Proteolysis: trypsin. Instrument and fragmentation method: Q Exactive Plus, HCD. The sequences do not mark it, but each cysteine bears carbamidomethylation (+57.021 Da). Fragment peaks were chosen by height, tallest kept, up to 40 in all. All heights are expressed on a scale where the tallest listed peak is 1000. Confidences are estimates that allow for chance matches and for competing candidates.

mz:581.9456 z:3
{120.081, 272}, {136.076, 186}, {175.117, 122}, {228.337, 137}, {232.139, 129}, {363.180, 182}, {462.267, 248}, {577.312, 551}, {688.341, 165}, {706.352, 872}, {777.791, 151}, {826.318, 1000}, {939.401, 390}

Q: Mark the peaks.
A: 826.318 = b7, 706.352 = y6, 577.312 = y5, 939.401 = b8, 363.180 = y3, 688.341 = y6-H2O, 232.139 = y2, 175.117 = y1

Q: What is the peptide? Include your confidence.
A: {"HEESVEDLVETLMGR": "firm"}